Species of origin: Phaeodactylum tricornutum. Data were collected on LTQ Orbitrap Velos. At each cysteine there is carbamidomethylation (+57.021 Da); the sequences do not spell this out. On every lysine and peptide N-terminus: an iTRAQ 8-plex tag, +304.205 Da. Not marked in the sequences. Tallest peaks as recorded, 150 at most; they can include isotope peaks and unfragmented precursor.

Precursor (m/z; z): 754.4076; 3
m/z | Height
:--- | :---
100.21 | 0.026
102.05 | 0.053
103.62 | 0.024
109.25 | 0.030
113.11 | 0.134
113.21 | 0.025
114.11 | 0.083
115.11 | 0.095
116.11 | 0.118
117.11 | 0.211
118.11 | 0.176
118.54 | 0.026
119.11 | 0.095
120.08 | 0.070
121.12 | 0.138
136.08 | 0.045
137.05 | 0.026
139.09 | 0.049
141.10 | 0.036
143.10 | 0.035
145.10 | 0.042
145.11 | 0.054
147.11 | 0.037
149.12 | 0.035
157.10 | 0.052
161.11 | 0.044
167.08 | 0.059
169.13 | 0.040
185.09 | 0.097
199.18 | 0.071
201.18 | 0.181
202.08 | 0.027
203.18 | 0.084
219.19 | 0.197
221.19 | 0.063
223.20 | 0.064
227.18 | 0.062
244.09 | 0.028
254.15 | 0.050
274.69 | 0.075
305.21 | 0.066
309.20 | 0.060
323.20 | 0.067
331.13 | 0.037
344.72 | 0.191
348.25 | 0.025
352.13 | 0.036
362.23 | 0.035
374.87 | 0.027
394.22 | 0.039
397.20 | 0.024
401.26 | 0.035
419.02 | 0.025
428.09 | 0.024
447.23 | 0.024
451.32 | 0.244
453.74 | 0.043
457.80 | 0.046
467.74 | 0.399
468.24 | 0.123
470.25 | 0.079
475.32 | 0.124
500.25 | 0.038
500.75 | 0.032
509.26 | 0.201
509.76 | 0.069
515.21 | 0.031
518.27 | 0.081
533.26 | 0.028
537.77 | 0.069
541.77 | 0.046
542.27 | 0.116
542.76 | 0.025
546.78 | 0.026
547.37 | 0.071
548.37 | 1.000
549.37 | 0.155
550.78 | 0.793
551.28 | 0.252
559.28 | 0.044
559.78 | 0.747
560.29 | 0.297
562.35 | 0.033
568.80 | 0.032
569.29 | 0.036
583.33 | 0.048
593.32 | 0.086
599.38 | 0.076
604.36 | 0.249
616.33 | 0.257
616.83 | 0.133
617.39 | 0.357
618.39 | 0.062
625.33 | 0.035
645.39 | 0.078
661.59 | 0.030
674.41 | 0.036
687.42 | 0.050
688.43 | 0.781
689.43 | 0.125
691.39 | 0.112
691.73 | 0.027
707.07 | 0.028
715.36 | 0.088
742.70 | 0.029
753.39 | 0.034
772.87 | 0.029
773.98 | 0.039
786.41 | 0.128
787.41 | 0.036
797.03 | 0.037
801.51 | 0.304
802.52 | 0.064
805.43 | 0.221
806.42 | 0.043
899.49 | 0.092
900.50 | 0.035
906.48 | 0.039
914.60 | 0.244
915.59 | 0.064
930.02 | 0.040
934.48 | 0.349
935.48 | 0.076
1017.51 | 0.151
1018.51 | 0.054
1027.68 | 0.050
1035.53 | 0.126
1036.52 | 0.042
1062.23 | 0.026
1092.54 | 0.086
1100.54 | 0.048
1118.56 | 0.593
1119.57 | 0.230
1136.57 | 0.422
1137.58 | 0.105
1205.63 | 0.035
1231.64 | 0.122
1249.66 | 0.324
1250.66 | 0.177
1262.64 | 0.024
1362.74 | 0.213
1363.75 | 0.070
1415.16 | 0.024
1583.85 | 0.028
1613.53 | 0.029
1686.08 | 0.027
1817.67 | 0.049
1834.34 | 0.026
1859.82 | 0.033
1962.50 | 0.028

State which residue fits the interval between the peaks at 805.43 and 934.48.
The match is glutamate (E): gap 129.05, residue mass 129.04.

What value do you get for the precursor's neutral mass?
The calculation (m/z − 1.00728) × 3 returns 2260.201 Da.

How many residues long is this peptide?
It contains 15 residues.

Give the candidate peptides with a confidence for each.
GLESNETTLLLAS[+79.9663]PK
Match probability: 0.99

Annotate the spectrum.
548.37 = y2 | 688.43 = y4-H3PO4 | 1118.56 = b8-H2O | 1136.57 = b8 | 617.39 = y3-H3PO4 | 934.48 = b6 | 1249.66 = b9 | 801.51 = y5-H3PO4 | 604.36 = b3 | 451.32 = y1 | 914.60 = y6-H3PO4 | 1119.57 = b8-H2O+i | 805.43 = b5 | 1362.74 = b10 | 117.11 = reporter | 344.72 = y4-H3PO4^2 | 1250.66 = b9+i | 118.11 = reporter | 549.37 = y2+i | 1017.51 = b7-H2O | 121.12 = reporter | 113.11 = reporter | 786.41 = y4 | 1035.53 = b7 | 689.43 = y4-H3PO4+i | 475.32 = b2 | 1231.64 = b9-H2O | 116.11 = reporter | 691.39 = b4 | 1137.58 = b8+i | 119.11 = reporter | 115.11 = reporter | 899.49 = y5 | 715.36 = y3 | 114.11 = reporter | 935.48 = b6+i | 274.69 = y2^2 | 199.18 = int LL-CO | 1363.75 = b10+i | 802.52 = y5-H3PO4+i | 915.59 = y6-H3PO4+i | 618.39 = y3-H3PO4+i | 227.18 = int LL | 309.20 = y3-H3PO4^2 | 1018.51 = b7-H2O+i | 102.05 = imm(E) | 1027.68 = y7-H3PO4 | 457.80 = y6-H3PO4^2 | 806.42 = b5+i | 1036.52 = b7+i | 906.48 = a6 | 331.13 = int ESN | 352.13 = int LAS[+79.9663] | 787.41 = y4+i | 401.26 = y5-H3PO4^2 | 900.50 = y5+i | 362.23 = b1 | 244.09 = int NE | 202.08 = int SN